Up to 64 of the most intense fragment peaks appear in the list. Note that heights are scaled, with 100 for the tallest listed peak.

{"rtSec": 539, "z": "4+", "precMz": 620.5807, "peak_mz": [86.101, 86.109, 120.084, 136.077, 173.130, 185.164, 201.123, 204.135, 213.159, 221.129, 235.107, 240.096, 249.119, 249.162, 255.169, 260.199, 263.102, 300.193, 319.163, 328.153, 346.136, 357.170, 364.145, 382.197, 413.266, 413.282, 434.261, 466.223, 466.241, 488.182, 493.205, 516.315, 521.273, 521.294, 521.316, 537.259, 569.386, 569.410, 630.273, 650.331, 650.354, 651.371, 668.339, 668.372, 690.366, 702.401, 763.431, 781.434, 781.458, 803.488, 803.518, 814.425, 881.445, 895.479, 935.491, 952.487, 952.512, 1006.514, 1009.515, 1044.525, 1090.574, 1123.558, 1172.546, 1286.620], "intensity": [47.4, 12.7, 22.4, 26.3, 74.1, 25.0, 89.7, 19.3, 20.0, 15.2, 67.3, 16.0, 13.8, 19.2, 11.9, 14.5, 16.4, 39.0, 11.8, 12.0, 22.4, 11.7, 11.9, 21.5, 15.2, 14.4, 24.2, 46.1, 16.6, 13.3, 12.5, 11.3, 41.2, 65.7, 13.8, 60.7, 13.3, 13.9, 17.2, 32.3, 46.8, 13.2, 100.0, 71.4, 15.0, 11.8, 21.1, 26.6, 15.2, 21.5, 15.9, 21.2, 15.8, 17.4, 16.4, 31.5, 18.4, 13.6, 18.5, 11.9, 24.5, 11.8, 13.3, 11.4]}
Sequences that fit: {"SLVIYPFHLGVTEAGNLFSSSIK": "99%"}
Explained intensity: 56%
Bonds covered: 11 of 22
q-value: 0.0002
From protein: 4-hydroxy-3-methylbut-2-en-1-yl diphosphate synthase (flavodoxin) (ispG, A0A7Z6SS80)
Position in protein: 191-213
Observed mass: 2478.294 Da
Residues the ladder does not order: S1-L2, P6-A14, I22-K23
Identified fragments:
* 260.199 = y2
* 434.261 = y4
* 521.294 = y5
* 668.372 = y6
* 781.434 = y7
* 895.479 = y8
* 952.512 = y9
* 952.487 = y18^2
* 1090.574 = y20^2
* 201.123 = b2
* 300.193 = b3
* 413.282 = b4
* 650.354 = y6-18
* 763.431 = y7-18
* 935.491 = y9-17
* 1006.514 = y10-17
* 668.339 = y13-17^2
* 173.130 = a2
* 185.164 = int. LV-28
* 213.159 = int. LV
* 235.107 = int. FS
* 521.273 = int. IYPF
* 120.084 = Imm-F
* 136.077 = Imm-Y

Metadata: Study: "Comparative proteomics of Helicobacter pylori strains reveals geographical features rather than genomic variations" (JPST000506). Protease used: trypsin.